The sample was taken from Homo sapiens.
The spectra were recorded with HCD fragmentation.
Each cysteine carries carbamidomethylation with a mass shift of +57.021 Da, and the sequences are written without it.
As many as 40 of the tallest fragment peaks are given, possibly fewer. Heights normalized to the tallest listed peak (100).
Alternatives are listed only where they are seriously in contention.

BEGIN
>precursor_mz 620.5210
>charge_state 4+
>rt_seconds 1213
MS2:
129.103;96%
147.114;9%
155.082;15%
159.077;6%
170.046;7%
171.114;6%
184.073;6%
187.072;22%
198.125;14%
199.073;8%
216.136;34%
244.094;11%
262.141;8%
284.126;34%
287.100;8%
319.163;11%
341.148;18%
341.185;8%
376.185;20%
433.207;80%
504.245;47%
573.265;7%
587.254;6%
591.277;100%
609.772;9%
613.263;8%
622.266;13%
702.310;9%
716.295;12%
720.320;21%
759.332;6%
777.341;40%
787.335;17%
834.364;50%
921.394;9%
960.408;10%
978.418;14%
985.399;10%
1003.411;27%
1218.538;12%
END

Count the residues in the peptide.
It contains 26 residues.

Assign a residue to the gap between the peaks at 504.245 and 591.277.
The residue matching the gap of 87.032 is serine (S), residue mass 87.032.

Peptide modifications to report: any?
Negative.

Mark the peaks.
y1 at 147.114, y2 at 262.141, y3 at 319.163, y4 at 376.185, y5 at 433.207, y6 at 504.245, y7 at 591.277, y8 at 720.320, y9 at 777.341, y10 at 834.364, y11 at 921.394, y12 at 978.418, b2 at 216.136, b11 at 1218.538, b11++ at 609.772, b18+++ at 587.254, y1-H2O at 129.103, y7-H2O at 573.265, y8-H2O at 702.310, y9-H2O at 759.332, y12-H2O at 960.408, y15-H2O++ at 622.266, b2-H2O at 198.125, PG internal at 155.082, AS internal at 159.077, GE internal at 187.072, GEG internal at 244.094, EPG internal at 284.126, GGGD internal at 287.100, PGEG internal at 341.148, KPD internal at 341.185, PDKDME internal at 716.295

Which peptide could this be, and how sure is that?
SKPDKDMEASEPGEGSGGESAGGGDK
Confidence in the match: very strong, 99%

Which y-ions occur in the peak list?
y1, y2, y3, y4, y5, y6, y7, y8, y9, y10, y11 and y12.

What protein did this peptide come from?
Coiled-coil domain-containing protein 107 (CCDC107, Q8WV48), residues 163 to 188.